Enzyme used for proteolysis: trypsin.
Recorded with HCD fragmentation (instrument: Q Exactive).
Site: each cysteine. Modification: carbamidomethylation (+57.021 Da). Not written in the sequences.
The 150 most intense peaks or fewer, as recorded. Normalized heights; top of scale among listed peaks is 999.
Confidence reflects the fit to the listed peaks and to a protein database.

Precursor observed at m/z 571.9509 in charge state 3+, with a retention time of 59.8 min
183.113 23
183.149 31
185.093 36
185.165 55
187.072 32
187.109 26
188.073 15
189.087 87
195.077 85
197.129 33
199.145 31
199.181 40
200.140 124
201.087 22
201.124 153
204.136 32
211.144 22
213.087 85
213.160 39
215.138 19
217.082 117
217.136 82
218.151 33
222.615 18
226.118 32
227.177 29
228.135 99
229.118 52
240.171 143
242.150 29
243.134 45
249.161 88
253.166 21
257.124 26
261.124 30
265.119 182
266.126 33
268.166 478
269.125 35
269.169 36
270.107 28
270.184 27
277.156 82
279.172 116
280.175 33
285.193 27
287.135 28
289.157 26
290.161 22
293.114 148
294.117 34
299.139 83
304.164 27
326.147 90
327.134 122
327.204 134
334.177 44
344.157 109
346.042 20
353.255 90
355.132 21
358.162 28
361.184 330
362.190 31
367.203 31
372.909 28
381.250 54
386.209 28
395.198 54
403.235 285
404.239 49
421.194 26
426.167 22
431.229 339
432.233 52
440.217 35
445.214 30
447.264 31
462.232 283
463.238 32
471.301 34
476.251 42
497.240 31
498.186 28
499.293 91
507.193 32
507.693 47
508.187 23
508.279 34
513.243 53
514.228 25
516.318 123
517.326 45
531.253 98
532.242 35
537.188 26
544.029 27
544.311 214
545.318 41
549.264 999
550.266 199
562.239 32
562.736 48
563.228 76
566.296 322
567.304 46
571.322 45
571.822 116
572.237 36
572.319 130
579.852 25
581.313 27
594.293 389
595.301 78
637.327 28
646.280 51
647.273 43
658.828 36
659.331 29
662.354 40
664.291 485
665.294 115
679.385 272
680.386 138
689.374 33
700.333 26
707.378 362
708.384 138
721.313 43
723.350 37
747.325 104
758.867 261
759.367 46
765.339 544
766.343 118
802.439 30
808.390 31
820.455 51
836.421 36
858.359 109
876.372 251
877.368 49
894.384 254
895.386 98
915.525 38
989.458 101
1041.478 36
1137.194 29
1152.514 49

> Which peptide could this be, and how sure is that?
LPGLYYIETDSTGER
Estimated probability: 0.99

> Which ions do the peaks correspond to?
m/z 304.164: y(2)
m/z 361.184: y(3)
m/z 462.232: y(4)
m/z 549.264: y(5)
m/z 664.291: y(6)
m/z 765.339: y(7)
m/z 894.384: y(8)
m/z 211.144: b(2)
m/z 268.166: b(3)
m/z 381.250: b(4)
m/z 544.311: b(5)
m/z 707.378: b(6)
m/z 820.455: b(7)
m/z 287.135: y(2)-NH3
m/z 344.157: y(3)-NH3
m/z 222.615: y(4)-H2O++
m/z 531.253: y(5)-H2O
m/z 532.242: y(5)-NH3
m/z 646.280: y(6)-H2O
m/z 747.325: y(7)-H2O
m/z 876.372: y(8)-H2O
m/z 989.458: y(9)-H2O
m/z 1152.514: y(10)-H2O
m/z 689.374: b(6)-H2O
m/z 183.149: a(2)
m/z 240.171: a(3)
m/z 353.255: a(4)
m/z 516.318: a(5)
m/z 679.385: a(6)
m/z 187.072: internal-GE
m/z 189.087: internal-ST
m/z 215.138: internal-IE-CO
m/z 217.082: internal-TD
m/z 243.134: internal-IE
m/z 249.161: internal-LY-CO
m/z 277.156: internal-LY
m/z 299.139: internal-YY-CO
m/z 327.134: internal-YY
m/z 334.177: internal-GLY
m/z 431.229: internal-PGLY
m/z 440.217: internal-LYY
m/z 497.240: internal-GLYY
m/z 594.293: internal-PGLYY
m/z 269.169: b(3) isotope
m/z 362.190: y(3) isotope
m/z 432.233: internal-PGLY isotope
m/z 463.238: y(4) isotope
m/z 517.326: a(5) isotope
m/z 545.318: b(5) isotope
m/z 550.266: y(5) isotope
m/z 595.301: internal-PGLYY isotope
m/z 665.294: y(6) isotope
m/z 680.386: a(6) isotope
m/z 708.384: b(6) isotope
m/z 766.343: y(7) isotope
m/z 877.368: y(8)-H2O isotope
m/z 895.386: y(8) isotope

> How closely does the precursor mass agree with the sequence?
Theoretical m/z 571.9492; mass error +3.0 ppm.